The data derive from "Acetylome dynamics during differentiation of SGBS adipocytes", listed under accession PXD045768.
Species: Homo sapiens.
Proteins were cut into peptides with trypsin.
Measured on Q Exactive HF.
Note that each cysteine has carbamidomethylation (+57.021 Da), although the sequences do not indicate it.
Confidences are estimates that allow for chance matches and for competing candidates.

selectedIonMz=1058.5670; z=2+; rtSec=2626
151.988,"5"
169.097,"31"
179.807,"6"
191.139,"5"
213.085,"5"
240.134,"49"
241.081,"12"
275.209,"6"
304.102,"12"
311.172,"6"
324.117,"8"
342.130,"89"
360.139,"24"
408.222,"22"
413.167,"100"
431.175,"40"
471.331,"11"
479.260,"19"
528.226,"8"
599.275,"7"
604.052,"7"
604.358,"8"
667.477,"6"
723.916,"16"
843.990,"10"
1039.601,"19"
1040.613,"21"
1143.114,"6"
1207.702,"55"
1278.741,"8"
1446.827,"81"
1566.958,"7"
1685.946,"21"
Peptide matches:
1. [Acetyl]-SETAPAAPAAPAPAEK[Acetyl]TPVKK [secure, 98%]
PTMs: acetylation on the N-terminus and acetylation on K16 | Elemental formula: C94H154N24O31 | Theoretical neutral mass: 2115.1212 Da | Matched intensity: 90% | Cleavages seen: 10 of 20 | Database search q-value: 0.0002 | Protein match: Histone H1.4 (H1-4, P10412) | Species: Homo sapiens | Neutral mass: 2115.119 Da
Peak labels: int AP 169.10, int APA 240.13, b2-H2O 241.08, y2 275.21, int APAA 311.17, b3-H2O 342.13, b3 360.14, int PAAPA 408.22, b4-H2O 413.17, b4 431.18, y4 471.33, int PAAPAA 479.26, b5 528.23, b6 599.28, y11++ 604.36, y14++ 723.92, y9 1039.60, y9 iso1 1040.61, y11 1207.70, y12 1278.74, y14 1446.83, y17 1685.95